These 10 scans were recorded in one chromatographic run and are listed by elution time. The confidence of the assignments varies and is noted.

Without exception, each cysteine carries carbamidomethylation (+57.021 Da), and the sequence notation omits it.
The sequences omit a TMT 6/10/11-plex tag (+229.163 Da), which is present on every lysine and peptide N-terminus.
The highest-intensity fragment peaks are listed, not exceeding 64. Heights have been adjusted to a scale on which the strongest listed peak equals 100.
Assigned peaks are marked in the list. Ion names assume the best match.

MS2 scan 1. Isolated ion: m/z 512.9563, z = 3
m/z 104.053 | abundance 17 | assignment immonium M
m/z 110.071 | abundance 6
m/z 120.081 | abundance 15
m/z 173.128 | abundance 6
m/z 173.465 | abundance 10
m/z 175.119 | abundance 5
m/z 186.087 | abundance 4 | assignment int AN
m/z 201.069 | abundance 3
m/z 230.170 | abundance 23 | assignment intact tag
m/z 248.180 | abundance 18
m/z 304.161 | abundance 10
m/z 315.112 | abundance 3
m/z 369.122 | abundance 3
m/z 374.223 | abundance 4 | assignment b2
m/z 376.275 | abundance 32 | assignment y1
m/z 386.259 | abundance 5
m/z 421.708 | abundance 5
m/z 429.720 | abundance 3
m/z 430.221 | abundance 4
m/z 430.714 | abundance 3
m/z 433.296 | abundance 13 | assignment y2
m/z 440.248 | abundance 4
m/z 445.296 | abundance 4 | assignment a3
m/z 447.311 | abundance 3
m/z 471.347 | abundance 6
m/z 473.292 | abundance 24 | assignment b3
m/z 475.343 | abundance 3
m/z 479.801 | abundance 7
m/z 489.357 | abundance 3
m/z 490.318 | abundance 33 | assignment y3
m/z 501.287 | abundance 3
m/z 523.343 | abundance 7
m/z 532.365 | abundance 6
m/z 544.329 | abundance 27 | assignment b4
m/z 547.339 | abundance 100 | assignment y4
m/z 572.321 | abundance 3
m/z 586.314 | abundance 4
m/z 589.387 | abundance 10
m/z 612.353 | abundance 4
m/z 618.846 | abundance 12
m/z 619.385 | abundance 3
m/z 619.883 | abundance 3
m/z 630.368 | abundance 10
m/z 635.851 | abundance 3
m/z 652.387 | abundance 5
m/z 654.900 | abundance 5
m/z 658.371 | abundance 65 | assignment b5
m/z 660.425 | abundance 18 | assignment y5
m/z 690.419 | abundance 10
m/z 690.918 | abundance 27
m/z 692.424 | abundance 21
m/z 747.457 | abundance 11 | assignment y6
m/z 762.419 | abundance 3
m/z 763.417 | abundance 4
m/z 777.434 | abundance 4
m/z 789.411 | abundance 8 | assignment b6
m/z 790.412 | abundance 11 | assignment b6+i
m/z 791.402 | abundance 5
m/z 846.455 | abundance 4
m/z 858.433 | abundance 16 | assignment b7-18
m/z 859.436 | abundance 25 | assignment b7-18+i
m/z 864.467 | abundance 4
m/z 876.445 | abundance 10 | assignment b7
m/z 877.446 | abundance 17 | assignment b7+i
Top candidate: GSVANMSLGGGK with an M+1 precursor
How sure: 99%
Chemical formula: C59[13C]8H116N16[15N]2O20S
Theoretical neutral mass: 1534.8543 Da
Intensity explained: 62%
Bonds covered: 10 of 11
Species: Chaetomium thermophilum

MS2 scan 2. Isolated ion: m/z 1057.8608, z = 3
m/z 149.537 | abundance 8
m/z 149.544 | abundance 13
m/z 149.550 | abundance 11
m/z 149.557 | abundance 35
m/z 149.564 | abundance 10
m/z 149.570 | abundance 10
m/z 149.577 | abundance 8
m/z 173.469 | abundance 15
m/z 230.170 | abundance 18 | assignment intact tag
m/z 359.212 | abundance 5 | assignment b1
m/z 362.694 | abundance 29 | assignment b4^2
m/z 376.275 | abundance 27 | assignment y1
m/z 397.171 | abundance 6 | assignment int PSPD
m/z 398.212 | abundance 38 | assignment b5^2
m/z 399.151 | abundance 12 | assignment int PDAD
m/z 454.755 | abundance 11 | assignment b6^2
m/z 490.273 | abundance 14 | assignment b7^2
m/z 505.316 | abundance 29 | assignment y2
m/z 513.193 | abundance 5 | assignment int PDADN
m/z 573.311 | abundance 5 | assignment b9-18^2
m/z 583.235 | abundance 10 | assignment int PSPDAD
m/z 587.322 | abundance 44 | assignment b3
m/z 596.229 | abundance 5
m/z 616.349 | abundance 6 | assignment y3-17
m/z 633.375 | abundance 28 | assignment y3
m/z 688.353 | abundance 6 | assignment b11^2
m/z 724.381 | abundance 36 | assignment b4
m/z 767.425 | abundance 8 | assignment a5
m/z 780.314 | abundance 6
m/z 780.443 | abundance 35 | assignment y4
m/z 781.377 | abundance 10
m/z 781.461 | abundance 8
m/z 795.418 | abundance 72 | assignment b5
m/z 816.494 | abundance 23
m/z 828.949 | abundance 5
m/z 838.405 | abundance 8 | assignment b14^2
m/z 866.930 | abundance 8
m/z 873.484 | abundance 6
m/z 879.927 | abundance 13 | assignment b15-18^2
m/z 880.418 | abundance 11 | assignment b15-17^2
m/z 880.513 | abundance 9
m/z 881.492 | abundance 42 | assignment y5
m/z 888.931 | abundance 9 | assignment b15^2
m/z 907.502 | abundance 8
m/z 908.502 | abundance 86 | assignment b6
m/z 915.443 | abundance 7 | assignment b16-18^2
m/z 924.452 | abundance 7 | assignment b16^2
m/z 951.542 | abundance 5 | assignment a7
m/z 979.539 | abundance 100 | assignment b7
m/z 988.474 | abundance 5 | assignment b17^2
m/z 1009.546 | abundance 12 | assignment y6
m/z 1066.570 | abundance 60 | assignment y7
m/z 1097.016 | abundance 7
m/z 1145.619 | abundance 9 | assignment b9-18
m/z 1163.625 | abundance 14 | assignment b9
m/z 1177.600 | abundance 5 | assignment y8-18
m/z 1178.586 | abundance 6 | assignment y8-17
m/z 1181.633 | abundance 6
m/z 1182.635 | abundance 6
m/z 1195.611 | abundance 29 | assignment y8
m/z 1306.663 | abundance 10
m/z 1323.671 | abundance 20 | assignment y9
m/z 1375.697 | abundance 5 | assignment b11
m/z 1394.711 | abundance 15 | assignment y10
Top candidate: ELDHAIAPSPDADNTAQEGQTFQEK with an M+1 precursor
How sure: 99%
Chemical formula: C130[13C]8H214N34[15N]2O49
Theoretical neutral mass: 3169.5569 Da
Intensity explained: 80%
Bonds covered: 19 of 24
Species: Chaetomium thermophilum

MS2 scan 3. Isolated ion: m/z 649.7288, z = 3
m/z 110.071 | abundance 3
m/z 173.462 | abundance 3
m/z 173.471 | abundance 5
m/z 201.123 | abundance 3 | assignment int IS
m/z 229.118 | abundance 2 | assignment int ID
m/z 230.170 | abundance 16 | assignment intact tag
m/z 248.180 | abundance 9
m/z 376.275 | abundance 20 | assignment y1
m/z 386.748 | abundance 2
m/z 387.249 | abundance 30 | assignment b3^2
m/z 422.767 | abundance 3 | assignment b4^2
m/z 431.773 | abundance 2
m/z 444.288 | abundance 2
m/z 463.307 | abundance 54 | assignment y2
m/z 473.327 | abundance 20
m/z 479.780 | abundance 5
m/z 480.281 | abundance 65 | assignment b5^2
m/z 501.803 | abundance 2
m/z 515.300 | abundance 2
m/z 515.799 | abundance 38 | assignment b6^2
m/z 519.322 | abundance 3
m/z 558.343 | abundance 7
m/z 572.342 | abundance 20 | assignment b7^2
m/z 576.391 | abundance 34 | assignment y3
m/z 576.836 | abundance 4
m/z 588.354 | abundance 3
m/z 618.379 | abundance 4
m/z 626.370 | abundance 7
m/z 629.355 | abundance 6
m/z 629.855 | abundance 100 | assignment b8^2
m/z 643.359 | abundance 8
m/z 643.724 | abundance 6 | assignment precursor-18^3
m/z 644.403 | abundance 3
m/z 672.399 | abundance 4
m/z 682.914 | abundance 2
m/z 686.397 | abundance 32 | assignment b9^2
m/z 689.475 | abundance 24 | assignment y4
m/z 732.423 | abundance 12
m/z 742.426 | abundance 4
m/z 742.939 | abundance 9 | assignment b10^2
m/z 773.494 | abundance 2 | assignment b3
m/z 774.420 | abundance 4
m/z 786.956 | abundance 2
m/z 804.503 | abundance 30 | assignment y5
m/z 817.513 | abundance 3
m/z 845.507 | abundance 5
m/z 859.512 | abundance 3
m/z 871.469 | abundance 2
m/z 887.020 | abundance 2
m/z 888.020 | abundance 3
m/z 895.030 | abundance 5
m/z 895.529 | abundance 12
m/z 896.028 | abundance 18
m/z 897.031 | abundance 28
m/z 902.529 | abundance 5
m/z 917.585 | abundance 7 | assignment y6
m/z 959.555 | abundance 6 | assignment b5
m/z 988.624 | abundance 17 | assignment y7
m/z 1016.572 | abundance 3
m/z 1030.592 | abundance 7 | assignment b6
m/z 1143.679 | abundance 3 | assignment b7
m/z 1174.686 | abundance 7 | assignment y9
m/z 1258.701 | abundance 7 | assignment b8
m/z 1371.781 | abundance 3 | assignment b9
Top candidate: KADAN(+0.98)AIDLISK
How sure: 98%
Chemical formula: C78[13C]12H154N17[15N]3O26
Theoretical neutral mass: 1946.1657 Da
Intensity explained: 71%
Bonds covered: 9 of 11
Species: Chaetomium thermophilum

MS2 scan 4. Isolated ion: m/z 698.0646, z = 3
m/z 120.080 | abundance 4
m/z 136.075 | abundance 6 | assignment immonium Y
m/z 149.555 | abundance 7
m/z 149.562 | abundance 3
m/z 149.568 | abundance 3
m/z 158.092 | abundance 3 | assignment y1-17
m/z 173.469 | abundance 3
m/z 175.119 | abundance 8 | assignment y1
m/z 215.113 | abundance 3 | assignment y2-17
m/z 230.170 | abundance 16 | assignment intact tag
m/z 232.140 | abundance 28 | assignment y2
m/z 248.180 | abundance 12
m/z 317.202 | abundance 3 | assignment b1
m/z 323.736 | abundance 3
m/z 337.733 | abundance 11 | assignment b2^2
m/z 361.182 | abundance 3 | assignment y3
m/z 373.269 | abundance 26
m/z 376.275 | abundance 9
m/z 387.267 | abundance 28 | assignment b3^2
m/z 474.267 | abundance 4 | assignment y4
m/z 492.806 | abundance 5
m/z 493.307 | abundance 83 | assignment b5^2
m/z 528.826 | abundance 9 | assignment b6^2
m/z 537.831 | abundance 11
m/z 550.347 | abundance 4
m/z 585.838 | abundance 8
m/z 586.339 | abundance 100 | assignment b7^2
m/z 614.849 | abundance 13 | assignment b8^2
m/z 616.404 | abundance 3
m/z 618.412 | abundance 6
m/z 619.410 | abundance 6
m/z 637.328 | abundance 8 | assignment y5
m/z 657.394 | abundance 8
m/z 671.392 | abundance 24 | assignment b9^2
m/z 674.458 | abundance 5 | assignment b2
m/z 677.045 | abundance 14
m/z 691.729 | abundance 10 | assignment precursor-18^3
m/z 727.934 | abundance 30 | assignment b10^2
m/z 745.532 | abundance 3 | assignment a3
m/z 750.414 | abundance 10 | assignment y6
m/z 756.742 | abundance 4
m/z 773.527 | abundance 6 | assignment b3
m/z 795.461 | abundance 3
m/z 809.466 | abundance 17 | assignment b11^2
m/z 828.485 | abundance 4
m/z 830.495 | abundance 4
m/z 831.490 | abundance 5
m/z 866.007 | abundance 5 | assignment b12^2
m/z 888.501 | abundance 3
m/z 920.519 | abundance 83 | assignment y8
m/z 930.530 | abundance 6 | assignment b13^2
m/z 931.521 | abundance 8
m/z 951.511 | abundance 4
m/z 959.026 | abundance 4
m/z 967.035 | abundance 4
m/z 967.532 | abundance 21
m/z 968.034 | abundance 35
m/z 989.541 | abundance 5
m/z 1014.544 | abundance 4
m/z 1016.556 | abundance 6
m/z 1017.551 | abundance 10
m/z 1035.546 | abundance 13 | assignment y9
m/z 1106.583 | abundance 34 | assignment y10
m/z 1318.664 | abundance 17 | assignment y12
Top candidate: SKVPDAN(+0.98)GILYLEGR with an M+1 precursor
How sure: 90%
Chemical formula: C88[13C]8H157N21[15N]2O28
Theoretical neutral mass: 2090.1778 Da
Intensity explained: 70%
Bonds covered: 13 of 14
Species: Chaetomium thermophilum

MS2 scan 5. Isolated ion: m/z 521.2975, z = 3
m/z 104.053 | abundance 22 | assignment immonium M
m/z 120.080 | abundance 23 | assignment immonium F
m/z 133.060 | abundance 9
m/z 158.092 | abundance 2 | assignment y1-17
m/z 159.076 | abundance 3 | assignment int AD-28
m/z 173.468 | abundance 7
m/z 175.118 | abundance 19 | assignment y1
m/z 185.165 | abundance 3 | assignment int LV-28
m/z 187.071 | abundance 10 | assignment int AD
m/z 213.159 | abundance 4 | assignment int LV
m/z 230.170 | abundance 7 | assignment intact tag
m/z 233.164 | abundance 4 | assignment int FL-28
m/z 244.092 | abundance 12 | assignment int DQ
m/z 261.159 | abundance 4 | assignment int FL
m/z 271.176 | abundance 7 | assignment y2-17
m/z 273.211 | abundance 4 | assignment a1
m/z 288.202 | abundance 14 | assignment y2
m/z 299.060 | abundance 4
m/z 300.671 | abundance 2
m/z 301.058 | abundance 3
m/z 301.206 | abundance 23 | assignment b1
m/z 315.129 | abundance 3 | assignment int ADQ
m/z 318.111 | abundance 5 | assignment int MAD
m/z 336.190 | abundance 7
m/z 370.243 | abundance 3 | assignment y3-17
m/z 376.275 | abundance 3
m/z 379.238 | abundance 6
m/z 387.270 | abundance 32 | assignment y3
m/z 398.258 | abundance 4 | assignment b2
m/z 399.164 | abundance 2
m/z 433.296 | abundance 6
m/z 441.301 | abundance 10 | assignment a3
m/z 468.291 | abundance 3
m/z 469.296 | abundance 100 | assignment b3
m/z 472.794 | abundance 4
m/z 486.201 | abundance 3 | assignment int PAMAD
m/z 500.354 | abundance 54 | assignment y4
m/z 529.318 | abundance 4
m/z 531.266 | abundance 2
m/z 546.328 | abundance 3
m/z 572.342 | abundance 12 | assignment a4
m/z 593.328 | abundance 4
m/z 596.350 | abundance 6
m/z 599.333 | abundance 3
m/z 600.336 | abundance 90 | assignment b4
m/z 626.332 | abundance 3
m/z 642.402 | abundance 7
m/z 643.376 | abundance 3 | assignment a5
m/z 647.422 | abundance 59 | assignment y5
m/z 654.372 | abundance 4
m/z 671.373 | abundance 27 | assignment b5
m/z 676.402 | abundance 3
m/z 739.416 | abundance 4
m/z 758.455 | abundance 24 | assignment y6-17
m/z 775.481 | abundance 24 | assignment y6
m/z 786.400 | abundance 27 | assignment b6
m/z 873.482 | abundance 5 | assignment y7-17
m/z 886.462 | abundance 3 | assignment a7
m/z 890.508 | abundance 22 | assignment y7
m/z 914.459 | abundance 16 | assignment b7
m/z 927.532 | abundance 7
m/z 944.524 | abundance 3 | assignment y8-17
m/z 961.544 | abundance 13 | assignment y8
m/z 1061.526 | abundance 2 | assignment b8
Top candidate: APAMADQFLVLR with an M+1 precursor
How sure: 99%
Chemical formula: C68[13C]4H118N17[15N]O18S
Theoretical neutral mass: 1559.8697 Da
Intensity explained: 87%
Bonds covered: 11 of 11
Species: Chaetomium thermophilum

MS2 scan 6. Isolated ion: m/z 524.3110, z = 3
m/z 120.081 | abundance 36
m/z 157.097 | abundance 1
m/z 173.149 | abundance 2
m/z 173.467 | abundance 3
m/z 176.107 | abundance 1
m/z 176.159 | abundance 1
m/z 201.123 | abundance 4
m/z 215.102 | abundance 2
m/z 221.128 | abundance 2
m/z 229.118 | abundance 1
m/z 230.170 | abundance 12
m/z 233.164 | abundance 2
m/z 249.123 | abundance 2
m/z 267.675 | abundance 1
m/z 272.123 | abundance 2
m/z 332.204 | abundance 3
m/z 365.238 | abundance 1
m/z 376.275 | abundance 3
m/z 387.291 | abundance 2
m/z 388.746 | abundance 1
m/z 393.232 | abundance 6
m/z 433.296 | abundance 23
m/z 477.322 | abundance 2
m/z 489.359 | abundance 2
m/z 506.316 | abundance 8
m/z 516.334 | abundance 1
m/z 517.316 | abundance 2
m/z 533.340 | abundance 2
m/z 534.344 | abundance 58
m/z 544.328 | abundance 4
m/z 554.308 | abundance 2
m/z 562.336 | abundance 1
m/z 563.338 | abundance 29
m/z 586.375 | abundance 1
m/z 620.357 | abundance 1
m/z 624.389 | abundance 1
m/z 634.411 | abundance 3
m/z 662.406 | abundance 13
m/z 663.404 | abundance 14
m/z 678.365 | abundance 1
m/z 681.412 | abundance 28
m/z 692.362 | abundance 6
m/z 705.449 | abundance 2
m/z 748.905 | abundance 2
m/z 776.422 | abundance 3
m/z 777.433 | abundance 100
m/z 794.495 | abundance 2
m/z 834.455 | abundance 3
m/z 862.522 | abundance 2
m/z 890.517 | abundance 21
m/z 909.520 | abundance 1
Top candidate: unknown

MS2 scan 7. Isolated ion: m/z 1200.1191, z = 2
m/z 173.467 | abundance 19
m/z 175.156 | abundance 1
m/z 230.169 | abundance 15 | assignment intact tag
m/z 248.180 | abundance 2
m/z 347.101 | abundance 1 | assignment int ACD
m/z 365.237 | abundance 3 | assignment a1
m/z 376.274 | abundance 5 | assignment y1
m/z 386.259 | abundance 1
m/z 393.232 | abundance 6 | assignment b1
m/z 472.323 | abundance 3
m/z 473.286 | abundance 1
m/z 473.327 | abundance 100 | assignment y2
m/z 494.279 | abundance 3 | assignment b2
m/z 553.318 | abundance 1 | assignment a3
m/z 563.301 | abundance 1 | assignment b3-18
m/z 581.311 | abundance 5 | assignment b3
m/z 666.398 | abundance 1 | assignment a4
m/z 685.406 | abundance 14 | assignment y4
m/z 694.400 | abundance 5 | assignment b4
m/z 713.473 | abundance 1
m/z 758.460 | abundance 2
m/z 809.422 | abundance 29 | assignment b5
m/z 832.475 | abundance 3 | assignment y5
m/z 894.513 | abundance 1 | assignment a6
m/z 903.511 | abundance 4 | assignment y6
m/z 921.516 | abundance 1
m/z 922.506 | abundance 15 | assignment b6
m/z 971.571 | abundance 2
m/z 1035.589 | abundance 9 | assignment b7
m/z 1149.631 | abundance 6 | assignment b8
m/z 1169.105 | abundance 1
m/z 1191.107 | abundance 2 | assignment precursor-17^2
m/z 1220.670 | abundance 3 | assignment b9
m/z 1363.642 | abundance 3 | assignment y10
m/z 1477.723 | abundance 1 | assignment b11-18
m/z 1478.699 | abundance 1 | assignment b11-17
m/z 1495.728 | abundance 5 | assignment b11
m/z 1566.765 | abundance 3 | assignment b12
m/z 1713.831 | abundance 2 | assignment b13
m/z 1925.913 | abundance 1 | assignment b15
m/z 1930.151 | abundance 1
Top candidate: YTSLDLLNACDAFPDPK with an M+1 precursor
How sure: 99%
Chemical formula: C102[13C]8H170N22[15N]2O33S
Theoretical neutral mass: 2397.2292 Da
Intensity explained: 88%
Bonds covered: 14 of 16
Species: Chaetomium thermophilum

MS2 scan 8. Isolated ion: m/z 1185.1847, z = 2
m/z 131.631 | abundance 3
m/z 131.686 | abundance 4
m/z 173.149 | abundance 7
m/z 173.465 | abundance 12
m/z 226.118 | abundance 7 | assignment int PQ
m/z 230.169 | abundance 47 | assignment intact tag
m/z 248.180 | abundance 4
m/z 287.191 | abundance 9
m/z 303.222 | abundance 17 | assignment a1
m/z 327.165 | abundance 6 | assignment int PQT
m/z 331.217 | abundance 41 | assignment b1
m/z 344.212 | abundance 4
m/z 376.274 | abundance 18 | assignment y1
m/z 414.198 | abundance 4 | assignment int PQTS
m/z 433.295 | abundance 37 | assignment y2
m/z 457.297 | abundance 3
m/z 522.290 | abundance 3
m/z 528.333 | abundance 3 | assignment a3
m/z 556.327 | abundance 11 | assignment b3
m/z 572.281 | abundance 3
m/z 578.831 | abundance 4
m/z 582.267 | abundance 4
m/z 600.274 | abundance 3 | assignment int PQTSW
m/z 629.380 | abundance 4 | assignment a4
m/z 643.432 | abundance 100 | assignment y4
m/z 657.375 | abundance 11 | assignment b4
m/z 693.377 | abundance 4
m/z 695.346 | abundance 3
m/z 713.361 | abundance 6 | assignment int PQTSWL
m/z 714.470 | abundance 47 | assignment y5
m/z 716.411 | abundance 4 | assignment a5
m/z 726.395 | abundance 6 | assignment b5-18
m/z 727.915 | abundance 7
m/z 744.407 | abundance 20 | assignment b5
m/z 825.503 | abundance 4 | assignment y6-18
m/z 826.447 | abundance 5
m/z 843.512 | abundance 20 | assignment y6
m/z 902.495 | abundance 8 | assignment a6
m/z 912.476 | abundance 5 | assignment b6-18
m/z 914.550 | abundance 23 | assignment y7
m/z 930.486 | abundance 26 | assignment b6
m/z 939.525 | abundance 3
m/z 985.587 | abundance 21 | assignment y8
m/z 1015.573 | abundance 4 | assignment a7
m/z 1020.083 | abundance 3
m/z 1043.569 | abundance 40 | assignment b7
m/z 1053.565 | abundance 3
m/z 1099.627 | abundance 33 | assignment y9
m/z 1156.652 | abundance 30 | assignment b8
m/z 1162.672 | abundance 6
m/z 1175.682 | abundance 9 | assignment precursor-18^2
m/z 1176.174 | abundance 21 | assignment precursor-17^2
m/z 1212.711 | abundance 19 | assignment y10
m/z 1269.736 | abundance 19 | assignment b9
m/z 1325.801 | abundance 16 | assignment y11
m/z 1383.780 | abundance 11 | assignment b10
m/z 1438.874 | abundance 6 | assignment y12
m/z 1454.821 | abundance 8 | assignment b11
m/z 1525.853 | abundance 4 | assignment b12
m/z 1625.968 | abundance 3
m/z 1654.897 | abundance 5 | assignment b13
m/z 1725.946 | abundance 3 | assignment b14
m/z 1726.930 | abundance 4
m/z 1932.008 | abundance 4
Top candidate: TPQTSWLLLNAAEAPIGK with an M+1 precursor
How sure: 99%
Chemical formula: C103[13C]8H180N24[15N]2O30
Theoretical neutral mass: 2367.3568 Da
Intensity explained: 88%
Bonds covered: 15 of 17
Species: Chaetomium thermophilum

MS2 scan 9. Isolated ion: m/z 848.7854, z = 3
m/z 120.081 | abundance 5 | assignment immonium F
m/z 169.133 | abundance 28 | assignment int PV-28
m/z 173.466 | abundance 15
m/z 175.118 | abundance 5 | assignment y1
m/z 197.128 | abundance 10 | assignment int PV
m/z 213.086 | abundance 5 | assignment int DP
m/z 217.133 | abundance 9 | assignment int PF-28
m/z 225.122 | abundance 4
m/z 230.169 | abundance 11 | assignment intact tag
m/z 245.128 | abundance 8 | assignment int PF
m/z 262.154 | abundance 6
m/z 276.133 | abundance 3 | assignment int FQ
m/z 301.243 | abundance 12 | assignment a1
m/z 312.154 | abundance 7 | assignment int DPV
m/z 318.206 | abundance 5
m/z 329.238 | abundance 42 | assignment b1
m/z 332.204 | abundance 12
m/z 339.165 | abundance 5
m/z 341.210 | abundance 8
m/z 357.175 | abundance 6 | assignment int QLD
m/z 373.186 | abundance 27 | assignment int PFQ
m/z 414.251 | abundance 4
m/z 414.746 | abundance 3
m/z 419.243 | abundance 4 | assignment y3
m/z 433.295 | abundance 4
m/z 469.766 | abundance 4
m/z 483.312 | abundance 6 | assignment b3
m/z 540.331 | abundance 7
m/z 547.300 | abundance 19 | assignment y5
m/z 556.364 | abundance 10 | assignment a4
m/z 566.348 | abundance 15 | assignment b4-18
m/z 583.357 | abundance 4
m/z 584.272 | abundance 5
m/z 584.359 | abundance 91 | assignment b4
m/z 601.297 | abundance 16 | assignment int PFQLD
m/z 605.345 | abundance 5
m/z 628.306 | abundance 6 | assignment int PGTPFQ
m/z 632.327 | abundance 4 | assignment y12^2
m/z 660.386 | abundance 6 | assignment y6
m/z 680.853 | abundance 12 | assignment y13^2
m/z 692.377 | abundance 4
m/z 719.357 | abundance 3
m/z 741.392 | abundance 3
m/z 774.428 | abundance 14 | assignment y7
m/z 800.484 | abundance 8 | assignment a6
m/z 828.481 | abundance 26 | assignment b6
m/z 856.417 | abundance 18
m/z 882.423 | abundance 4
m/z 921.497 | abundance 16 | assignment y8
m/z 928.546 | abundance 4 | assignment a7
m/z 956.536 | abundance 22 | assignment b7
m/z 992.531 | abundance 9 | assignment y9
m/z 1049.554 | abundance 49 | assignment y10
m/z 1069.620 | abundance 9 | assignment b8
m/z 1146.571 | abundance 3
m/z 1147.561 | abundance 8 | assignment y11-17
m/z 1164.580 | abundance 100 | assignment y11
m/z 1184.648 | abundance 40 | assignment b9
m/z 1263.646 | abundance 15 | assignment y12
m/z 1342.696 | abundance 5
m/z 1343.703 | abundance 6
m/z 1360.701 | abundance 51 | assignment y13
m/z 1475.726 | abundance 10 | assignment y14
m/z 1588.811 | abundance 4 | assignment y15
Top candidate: VPGTPFQLDPVN(+0.98)GAFNIGAMIR
How sure: 99%
Chemical formula: C113[13C]4H183N28[15N]O32S
Theoretical neutral mass: 2543.3409 Da
Intensity explained: 85%
Bonds covered: 17 of 21
Species: Chaetomium thermophilum

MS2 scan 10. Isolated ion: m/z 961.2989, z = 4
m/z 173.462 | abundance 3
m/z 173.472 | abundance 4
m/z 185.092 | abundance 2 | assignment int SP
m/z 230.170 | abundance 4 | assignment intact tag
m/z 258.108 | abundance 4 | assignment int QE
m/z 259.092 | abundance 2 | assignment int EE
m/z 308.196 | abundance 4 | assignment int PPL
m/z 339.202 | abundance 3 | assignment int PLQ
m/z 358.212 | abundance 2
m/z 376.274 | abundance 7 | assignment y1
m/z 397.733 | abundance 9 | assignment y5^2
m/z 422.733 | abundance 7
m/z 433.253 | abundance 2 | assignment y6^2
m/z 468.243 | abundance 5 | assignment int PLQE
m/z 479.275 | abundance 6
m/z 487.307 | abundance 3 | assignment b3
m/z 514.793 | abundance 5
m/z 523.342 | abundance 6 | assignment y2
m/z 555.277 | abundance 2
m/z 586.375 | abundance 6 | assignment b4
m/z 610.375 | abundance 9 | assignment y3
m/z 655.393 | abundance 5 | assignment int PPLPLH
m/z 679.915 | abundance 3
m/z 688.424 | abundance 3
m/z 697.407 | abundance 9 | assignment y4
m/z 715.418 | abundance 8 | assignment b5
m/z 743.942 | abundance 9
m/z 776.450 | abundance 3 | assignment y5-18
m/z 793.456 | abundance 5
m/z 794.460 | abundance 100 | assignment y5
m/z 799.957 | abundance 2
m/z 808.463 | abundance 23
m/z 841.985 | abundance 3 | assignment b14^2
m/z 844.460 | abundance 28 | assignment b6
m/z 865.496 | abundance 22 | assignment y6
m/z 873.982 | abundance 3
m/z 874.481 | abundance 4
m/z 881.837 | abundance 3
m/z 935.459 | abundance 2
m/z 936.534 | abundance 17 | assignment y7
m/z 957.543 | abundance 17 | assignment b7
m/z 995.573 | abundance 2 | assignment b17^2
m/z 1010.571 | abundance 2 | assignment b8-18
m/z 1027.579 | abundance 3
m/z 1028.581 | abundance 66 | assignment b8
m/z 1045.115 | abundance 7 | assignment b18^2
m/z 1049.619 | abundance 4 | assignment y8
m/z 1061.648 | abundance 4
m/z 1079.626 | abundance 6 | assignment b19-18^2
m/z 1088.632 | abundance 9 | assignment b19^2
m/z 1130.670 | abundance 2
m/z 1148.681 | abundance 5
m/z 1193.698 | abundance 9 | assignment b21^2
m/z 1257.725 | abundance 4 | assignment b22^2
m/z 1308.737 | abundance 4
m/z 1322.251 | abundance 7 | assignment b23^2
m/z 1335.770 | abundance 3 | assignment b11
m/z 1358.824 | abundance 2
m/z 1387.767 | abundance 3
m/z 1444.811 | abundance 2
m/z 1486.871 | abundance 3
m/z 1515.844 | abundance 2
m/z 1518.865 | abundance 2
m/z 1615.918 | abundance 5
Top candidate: GSIVEELAPPLPLHPPLVSPLQEM(+15.99)LAAPSSFK with an M+3 precursor
How sure: 90%
Chemical formula: C172[13C]8H290N38[15N]2O49S
Theoretical neutral mass: 3838.1360 Da
Intensity explained: 76%
Bonds covered: 22 of 31
Species: Chaetomium thermophilum

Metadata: Material from Thermochaetoides thermophila was analysed. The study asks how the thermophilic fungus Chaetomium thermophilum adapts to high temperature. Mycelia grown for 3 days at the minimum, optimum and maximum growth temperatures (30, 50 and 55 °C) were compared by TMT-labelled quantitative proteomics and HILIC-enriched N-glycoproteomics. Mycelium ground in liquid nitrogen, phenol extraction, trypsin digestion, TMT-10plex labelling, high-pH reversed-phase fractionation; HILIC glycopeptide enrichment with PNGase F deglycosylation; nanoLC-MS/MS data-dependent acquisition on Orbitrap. Experimental condition: strain: CGMCC 3.17990; material: mycelium; medium: CCM medium; time: 3 days growth; temperature: 30, 50 and 55 °C mixed in one TMT set; fraction: 1. The proteins underwent trypsin digestion. These are HCD spectra acquired on Q Exactive Plus.